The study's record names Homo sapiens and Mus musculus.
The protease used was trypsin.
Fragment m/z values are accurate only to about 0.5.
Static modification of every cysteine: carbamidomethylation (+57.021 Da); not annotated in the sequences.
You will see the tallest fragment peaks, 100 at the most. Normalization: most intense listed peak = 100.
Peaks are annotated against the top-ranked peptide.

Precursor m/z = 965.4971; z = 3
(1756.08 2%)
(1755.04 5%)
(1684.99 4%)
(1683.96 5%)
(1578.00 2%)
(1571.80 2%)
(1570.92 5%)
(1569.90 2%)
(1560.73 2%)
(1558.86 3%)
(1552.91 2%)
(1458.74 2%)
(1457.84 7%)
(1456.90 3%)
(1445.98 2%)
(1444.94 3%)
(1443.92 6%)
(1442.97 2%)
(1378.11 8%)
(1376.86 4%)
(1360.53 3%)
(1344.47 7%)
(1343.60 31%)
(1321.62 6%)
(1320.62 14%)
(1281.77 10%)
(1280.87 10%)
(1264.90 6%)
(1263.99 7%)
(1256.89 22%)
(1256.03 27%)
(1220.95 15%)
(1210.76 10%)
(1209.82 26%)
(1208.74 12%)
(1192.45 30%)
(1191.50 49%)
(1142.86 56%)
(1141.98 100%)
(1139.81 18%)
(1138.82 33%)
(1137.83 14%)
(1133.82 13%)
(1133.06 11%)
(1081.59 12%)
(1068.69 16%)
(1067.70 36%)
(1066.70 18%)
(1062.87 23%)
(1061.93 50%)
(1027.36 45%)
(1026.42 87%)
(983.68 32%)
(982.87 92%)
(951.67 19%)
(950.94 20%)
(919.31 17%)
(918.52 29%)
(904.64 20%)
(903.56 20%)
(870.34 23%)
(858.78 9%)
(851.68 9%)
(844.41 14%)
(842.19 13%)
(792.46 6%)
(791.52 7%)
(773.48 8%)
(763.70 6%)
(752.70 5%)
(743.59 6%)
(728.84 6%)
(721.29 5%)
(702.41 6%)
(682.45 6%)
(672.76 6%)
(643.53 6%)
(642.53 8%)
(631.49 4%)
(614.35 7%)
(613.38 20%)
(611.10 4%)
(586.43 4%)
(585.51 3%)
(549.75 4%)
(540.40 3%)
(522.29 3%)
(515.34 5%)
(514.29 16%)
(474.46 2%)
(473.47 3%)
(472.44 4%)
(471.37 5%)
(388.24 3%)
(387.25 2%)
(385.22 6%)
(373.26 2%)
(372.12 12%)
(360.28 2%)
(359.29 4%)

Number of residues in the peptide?
A total of 26 residues.

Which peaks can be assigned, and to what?
y3 +LKK 388.24 | y11 1343.60 | y12 +L 1456.90 | y16^2 870.34 | y18^2 +PQ 982.87 | y19^2 +S 1026.42 | y20^2 +A 1061.93 | y21^2 +C 1141.98 | y22^2 +V 1191.50 | y23^2 +E 1256.03 | y24^2 +E 1320.62 | y25^2 +L 1376.86 | y25^3 918.52 | b3 +(carb)-VLE 385.22 | b4 +E 514.29 | b5 +V 613.38 | b6 +C 773.48 | b7 +A 844.41 | y8-H2O 951.67 | b20-H2O^2 1066.70 | y21-NH3^2 or y21-H2O^2 1133.06 | b4 iso1 515.34 | y11 iso1 1344.47

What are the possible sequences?
1. (carb)-VLEEVCASPQGPGALFVQSHLEDLKK (highly likely)